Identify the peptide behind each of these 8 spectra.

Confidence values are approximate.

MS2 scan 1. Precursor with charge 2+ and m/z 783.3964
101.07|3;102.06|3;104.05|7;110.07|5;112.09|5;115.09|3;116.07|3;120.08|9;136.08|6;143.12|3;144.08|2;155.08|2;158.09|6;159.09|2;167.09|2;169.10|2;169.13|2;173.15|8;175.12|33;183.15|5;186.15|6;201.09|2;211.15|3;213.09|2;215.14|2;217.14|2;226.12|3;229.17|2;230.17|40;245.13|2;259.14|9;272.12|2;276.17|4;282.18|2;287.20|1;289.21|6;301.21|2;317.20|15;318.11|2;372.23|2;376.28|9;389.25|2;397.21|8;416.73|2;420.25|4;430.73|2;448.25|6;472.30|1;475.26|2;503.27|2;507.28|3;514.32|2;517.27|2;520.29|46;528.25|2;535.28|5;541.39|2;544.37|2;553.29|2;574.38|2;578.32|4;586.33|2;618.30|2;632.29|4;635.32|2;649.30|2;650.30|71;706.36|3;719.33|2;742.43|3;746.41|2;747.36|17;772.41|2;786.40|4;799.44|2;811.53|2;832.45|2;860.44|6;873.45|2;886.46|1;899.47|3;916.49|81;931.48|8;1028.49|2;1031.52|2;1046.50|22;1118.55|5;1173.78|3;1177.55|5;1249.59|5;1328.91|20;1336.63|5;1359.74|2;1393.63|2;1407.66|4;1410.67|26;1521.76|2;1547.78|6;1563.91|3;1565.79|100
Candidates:
1. (+229.16)-SMSDPIADMLTR (confidence 0.99)
Annotation: {"175.12": "y1", "276.17": "y2", "389.25": "y3", "520.29": "y4", "635.32": "y5", "706.36": "y6", "916.49": "y8", "1031.52": "y9", "1118.55": "y10", "1249.59": "y11", "317.20": "b1", "448.25": "b2", "535.28": "b3", "650.30": "b4", "747.36": "b5", "860.44": "b6", "931.48": "b7", "1046.50": "b8", "1177.55": "b9", "158.09": "y1-NH3", "259.14": "y2-NH3", "372.23": "y3-NH3", "503.27": "y4-NH3", "618.30": "y5-NH3", "899.47": "y8-NH3", "632.29": "b4-H2O", "1028.49": "b8-H2O", "289.21": "a1", "420.25": "a2", "507.28": "a3", "832.45": "a6", "1565.79": "precursor", "183.15": "internal PI-CO", "211.15": "internal PI", "213.09": "internal DP", "215.14": "internal LT", "217.14": "internal ML-CO", "245.13": "internal ML", "282.18": "internal PIA", "318.11": "internal ADM", "397.21": "internal DPIA", "528.25": "internal PIADM", "104.05": "M immonium", "112.09": "R-NH3 immonium", "230.17": "cleaved tag"}

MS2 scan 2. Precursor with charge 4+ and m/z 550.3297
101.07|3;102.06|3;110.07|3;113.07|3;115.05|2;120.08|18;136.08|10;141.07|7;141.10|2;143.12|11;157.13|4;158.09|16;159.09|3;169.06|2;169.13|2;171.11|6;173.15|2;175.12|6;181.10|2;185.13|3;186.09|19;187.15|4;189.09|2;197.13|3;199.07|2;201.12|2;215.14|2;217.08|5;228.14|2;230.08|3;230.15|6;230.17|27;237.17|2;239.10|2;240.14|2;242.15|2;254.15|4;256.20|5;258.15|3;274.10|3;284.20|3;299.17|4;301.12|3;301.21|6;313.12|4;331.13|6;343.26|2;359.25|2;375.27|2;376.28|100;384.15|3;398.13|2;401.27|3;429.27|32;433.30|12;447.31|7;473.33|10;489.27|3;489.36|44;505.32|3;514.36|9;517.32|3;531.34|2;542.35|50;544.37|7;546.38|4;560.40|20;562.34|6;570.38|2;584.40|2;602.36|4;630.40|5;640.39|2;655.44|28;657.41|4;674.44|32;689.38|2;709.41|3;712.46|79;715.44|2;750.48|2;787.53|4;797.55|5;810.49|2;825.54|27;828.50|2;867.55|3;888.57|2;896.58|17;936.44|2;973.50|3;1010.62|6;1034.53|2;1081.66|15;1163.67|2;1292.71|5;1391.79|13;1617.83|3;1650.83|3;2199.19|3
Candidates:
1. (+229.16)-AQILGLANAGGDTINAIK(+229.16) (confidence 0.99)
Annotation: {"376.28": "y1", "489.36": "y2", "560.40": "y3", "674.44": "y4", "787.53": "y5", "888.57": "y6", "301.21": "b1", "429.27": "b2", "542.35": "b3", "655.44": "b4", "712.46": "b5", "825.54": "b6", "896.58": "b7", "1010.62": "b8", "1081.66": "b9", "359.25": "y1-NH3", "657.41": "y4-NH3", "1292.71": "b12-H2O", "401.27": "a2", "514.36": "a3", "797.55": "a6", "115.05": "internal GG", "143.12": "internal LG-CO", "157.13": "internal LA-CO", "158.09": "internal AN-CO", "171.11": "internal LG", "185.13": "internal LA", "186.09": "internal AN", "187.15": "internal TI-CO", "189.09": "internal DT-CO", "197.13": "internal TI-H2O", "199.07": "internal DT-H2O", "215.14": "internal TI", "217.08": "internal DT", "228.14": "internal IN", "230.08": "internal GGD", "242.15": "internal QI", "274.10": "internal GDT", "284.20": "internal ILG", "299.17": "internal LAN", "301.12": "internal AGGD", "331.13": "internal GGDT", "101.07": "Q immonium", "230.17": "cleaved tag"}

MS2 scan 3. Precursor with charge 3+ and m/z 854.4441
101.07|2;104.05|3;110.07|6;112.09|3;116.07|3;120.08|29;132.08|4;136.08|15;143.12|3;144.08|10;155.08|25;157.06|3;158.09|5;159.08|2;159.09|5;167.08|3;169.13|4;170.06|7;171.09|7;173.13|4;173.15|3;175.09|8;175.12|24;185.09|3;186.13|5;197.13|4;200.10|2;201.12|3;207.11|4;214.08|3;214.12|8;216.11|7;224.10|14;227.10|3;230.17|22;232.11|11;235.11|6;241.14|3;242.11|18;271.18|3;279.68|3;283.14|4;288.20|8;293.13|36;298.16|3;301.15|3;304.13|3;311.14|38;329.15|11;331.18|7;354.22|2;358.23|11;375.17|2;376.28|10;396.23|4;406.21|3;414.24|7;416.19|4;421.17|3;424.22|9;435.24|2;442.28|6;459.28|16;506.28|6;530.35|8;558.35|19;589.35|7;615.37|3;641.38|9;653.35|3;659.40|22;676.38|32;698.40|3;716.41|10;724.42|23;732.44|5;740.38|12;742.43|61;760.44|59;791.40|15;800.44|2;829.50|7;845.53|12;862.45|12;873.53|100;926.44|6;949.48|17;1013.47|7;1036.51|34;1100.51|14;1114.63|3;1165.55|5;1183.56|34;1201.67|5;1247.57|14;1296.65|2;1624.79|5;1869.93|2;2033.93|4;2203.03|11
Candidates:
1. (+229.16)-QTVTTLPGSSIFSSADSFAM(+15.99)IR (confidence 0.99)
Annotation: {"175.12": "y1", "288.20": "y2", "435.24": "y3", "506.28": "y4", "653.35": "y5", "740.38": "y6", "926.44": "y8", "1013.47": "y9", "1100.51": "y10", "1247.57": "y11", "358.23": "b1", "459.28": "b2", "558.35": "b3", "659.40": "b4", "760.44": "b5", "873.53": "b6", "1114.63": "b9", "1201.67": "b10", "158.09": "y1-NH3", "271.18": "y2-NH3", "442.28": "y4-CH4SO", "589.35": "y5-CH4SO", "676.38": "y6-CH4SO", "791.40": "y7-CH4SO", "862.45": "y8-CH4SO", "949.48": "y9-CH4SO", "1036.51": "y10-CH4SO", "641.38": "b4-H2O", "742.43": "b5-H2O", "530.35": "a3", "732.44": "a5", "845.53": "a6", "155.08": "internal PG", "159.08": "internal SA", "173.13": "internal TV-CO", "201.12": "internal TV", "207.11": "internal FS-CO", "224.10": "internal PGS-H2O", "235.11": "internal FS", "242.11": "internal PGS", "329.15": "internal PGSS", "421.17": "internal ADSF", "101.07": "Q immonium", "104.05": "M immonium", "112.09": "R-NH3 immonium", "120.08": "F immonium", "230.17": "cleaved tag"}

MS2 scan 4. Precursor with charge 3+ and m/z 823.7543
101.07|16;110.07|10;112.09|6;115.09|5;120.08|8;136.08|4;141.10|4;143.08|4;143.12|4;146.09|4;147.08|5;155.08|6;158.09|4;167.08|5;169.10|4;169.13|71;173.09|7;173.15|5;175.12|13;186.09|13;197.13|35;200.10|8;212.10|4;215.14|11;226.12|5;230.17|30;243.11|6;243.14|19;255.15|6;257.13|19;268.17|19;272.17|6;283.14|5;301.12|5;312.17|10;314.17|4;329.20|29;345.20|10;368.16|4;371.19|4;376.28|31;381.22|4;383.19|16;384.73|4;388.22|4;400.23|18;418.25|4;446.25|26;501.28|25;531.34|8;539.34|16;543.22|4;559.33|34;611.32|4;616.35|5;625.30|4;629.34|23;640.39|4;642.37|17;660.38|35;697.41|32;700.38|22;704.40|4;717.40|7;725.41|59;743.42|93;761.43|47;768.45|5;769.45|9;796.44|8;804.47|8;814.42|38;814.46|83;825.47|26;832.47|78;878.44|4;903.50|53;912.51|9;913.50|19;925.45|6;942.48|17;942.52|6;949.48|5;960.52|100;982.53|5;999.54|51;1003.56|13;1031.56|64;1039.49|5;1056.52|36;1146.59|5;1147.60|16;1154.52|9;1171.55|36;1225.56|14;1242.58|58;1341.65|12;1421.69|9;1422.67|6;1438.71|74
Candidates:
1. (+229.16)-DTLTTAAGAPVADNQNAQTAGPR (confidence 0.99)
Annotation: {"175.12": "y1", "272.17": "y2", "329.20": "y3", "400.23": "y4", "501.28": "y5", "629.34": "y6", "700.38": "y7", "814.42": "y8", "942.48": "y9", "1056.52": "y10", "1171.55": "y11", "1242.58": "y12", "1341.65": "y13", "1438.71": "y14", "345.20": "b1", "446.25": "b2", "559.33": "b3", "660.38": "b4", "761.43": "b5", "832.47": "b6", "903.50": "b7", "960.52": "b8", "1031.56": "b9", "158.09": "y1-NH3", "255.15": "y2-NH3", "312.17": "y3-NH3", "925.45": "y9-NH3", "1039.49": "y10-NH3", "1154.52": "y11-NH3", "1225.56": "y12-NH3", "1421.69": "y14-NH3", "642.37": "b4-H2O", "743.42": "b5-H2O", "814.46": "b6-H2O", "942.52": "b8-H2O", "418.25": "a2", "531.34": "a3", "804.47": "a6", "1003.56": "a9", "115.09": "internal AA-CO", "141.10": "internal AP-CO", "143.08": "internal AA", "155.08": "internal GP", "169.10": "internal AP", "169.13": "internal PV-CO", "173.09": "internal TA", "186.09": "internal NA", "197.13": "internal PV", "200.10": "internal AQ", "215.14": "internal TL", "226.12": "internal GAP", "243.11": "internal NQ", "268.17": "internal APV", "301.12": "internal ADN", "383.19": "internal PVAD", "625.30": "internal PVADNQ", "101.07": "Q immonium", "112.09": "R-NH3 immonium", "230.17": "cleaved tag"}

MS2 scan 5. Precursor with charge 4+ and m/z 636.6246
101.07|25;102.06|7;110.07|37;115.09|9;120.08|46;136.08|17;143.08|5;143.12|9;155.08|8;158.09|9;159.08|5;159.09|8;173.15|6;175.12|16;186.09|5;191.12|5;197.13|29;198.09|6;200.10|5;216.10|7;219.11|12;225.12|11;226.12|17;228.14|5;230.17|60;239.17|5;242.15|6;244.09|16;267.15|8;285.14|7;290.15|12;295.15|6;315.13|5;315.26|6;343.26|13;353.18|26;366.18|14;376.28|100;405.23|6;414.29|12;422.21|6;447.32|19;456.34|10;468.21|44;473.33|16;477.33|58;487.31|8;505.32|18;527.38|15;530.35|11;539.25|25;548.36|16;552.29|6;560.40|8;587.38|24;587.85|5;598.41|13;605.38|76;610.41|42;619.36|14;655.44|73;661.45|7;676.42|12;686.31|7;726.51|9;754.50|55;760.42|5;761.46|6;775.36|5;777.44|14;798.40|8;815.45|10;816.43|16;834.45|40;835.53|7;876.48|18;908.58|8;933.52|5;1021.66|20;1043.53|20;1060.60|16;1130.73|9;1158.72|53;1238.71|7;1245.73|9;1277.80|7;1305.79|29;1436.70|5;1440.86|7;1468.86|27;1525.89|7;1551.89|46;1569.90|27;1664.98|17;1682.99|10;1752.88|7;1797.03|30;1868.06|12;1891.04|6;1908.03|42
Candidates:
1. (+229.16)-LLAAGVPGLHFYTLNAAGATK(+229.16) (confidence 0.99)
Annotation: {"376.28": "y1", "477.33": "y2", "239.17": "y2++", "548.36": "y3", "605.38": "y4", "676.42": "y5", "343.26": "b1", "456.34": "b2", "527.38": "b3", "598.41": "b4", "655.44": "b5", "754.50": "b6", "908.58": "b8", "1021.66": "b9", "1158.72": "b10", "1305.79": "b11", "1468.86": "b12", "1569.90": "b13", "1682.99": "b14", "1797.03": "b15", "1868.06": "b16", "530.35": "y3-H2O", "587.38": "y4-H2O", "1551.89": "b13-H2O", "1664.98": "b14-H2O", "315.26": "a1", "726.51": "a6", "1130.73": "a10", "1277.80": "a11", "1440.86": "a12", "115.09": "internal AA-CO", "143.08": "internal AA", "155.08": "internal PG", "158.09": "internal NA-CO", "186.09": "internal NA", "197.13": "internal VP", "200.10": "internal AAG", "228.14": "internal LN", "285.14": "internal HF", "405.23": "internal PGLH", "552.29": "internal PGLHF", "110.07": "H immonium", "120.08": "F immonium", "136.08": "Y immonium", "230.17": "cleaved tag"}

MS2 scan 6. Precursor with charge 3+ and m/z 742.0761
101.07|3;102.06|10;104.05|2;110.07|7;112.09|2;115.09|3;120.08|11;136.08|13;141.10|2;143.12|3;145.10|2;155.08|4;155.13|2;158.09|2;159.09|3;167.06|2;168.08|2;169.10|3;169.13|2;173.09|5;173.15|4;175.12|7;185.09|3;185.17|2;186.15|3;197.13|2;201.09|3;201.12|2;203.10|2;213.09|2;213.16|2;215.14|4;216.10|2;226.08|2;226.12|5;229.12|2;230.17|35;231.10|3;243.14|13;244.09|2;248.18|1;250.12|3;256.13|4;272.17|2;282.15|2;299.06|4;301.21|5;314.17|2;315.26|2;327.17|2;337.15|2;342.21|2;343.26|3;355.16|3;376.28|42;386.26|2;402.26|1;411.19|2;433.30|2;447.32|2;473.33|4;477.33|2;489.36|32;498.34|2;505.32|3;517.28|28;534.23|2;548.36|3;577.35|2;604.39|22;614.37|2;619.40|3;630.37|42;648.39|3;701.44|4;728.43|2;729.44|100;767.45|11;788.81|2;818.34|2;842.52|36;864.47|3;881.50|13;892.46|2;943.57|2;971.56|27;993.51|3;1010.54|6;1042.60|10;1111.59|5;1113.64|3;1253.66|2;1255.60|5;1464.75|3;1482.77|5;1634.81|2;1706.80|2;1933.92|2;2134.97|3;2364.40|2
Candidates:
1. (+229.16)-ATDIVIEAATENYDLK(+229.16) (confidence 0.99)
Annotation: {"376.28": "y1", "489.36": "y2", "604.39": "y3", "767.45": "y4", "881.50": "y5", "1010.54": "y6", "1111.59": "y7", "1253.66": "y9", "301.21": "b1", "402.26": "b2", "517.28": "b3", "630.37": "b4", "729.44": "b5", "842.52": "b6", "971.56": "b7", "1042.60": "b8", "1113.64": "b9", "864.47": "y5-NH3", "993.51": "y6-NH3", "701.44": "a5", "943.57": "a7", "145.10": "internal AT-CO", "155.08": "internal AT-H2O", "173.09": "internal AT", "185.17": "internal IV-CO", "201.09": "internal EA", "201.12": "internal DI-CO", "203.10": "internal TE-CO", "213.09": "internal TE-H2O", "213.16": "internal IV", "215.14": "internal IE-CO", "216.10": "internal EN-CO", "226.08": "internal EN-H2O", "229.12": "internal DI", "231.10": "internal TE", "243.14": "internal IE", "244.09": "internal EN", "314.17": "internal IEA", "342.21": "internal VIE", "102.06": "E immonium", "136.08": "Y immonium", "230.17": "cleaved tag"}

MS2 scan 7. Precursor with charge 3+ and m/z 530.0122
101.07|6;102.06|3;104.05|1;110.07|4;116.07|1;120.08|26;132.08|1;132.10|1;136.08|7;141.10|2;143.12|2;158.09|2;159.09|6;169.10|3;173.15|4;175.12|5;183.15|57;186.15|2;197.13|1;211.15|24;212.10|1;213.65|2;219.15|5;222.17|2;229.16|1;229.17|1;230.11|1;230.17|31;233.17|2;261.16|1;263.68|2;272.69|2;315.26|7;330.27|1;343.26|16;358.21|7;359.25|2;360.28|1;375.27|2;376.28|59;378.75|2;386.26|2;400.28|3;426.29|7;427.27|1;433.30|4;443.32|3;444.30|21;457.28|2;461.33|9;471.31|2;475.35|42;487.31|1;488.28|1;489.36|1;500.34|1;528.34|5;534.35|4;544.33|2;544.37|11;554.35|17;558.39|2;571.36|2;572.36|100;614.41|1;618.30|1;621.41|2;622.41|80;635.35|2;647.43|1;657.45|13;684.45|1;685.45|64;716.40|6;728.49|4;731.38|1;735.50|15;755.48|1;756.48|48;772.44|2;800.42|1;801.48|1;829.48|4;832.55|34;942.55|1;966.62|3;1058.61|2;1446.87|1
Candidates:
1. (+229.16)-LTQLAPIFVK(+229.16) (confidence 0.99)
Annotation: {"376.28": "y1", "475.35": "y2", "622.41": "y3", "735.50": "y4", "832.55": "y5", "343.26": "b1", "444.30": "b2", "572.36": "b3", "685.45": "b4", "756.48": "b5", "966.62": "b7", "359.25": "y1-NH3", "426.29": "b2-H2O", "554.35": "b3-H2O", "315.26": "a1", "544.37": "a3", "657.45": "a4", "728.49": "a5", "141.10": "internal AP-CO", "169.10": "internal AP", "183.15": "internal PI-CO", "211.15": "internal PI", "212.10": "internal TQ-H2O", "230.11": "internal TQ", "233.17": "internal IF-CO", "261.16": "internal IF", "358.21": "internal PIF", "457.28": "internal PIFV", "101.07": "Q immonium", "120.08": "F immonium", "230.17": "cleaved tag"}

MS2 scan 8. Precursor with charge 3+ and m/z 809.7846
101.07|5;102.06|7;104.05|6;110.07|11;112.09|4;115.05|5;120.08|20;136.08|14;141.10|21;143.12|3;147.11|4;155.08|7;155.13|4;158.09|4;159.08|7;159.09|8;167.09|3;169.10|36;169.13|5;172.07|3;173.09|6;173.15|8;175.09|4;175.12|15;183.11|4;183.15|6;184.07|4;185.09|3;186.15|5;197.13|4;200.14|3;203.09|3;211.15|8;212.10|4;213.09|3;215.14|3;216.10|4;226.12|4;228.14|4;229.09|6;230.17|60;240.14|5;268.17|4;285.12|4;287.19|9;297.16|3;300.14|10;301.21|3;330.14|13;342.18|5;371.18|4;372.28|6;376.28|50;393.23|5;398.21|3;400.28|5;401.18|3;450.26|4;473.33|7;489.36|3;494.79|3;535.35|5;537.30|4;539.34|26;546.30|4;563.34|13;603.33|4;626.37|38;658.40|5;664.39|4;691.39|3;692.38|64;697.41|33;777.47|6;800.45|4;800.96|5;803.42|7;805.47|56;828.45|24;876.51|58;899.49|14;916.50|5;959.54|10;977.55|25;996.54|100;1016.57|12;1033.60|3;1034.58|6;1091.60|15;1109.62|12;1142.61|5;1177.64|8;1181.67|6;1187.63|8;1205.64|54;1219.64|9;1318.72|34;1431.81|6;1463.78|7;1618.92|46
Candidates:
1. (+229.16)-YGIEIATGGNILPAMASYK(+229.16) (confidence 0.99)
Annotation: {"376.28": "y1", "539.34": "y2", "626.37": "y3", "697.41": "y4", "828.45": "y5", "899.49": "y6", "996.54": "y7", "1109.62": "y8", "393.23": "b1", "450.26": "b2", "563.34": "b3", "692.38": "b4", "805.47": "b5", "876.51": "b6", "977.55": "b7", "1034.58": "b8", "1091.60": "b9", "1205.64": "b10", "1318.72": "b11", "1431.81": "b12", "959.54": "b7-H2O", "1016.57": "b8-H2O", "1187.63": "b10-H2O", "535.35": "a3", "664.39": "a4", "777.47": "a5", "1177.64": "a10", "115.05": "internal GG", "141.10": "internal PA-CO", "155.08": "internal AT-H2O", "159.08": "internal TG", "169.10": "internal PA", "172.07": "internal GN", "173.09": "internal AT", "175.09": "internal AM-CO", "183.15": "internal LP-CO", "200.14": "internal NI-CO", "203.09": "internal AM", "211.15": "internal LP", "216.10": "internal TGG", "228.14": "internal NI", "229.09": "internal GGN", "300.14": "internal PAM", "330.14": "internal TGGN", "342.18": "internal GGNI", "371.18": "internal PAMA", "102.06": "E immonium", "104.05": "M immonium", "136.08": "Y immonium", "230.17": "cleaved tag"}

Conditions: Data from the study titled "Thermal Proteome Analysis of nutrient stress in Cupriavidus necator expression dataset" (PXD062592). The sample is from Cupriavidus necator H16. For digestion, trypsin was used. Mass spectrometer: Q Exactive. The peak lists were processed by MaxQuant, which moves fragments of known charge to their 1+ m/z.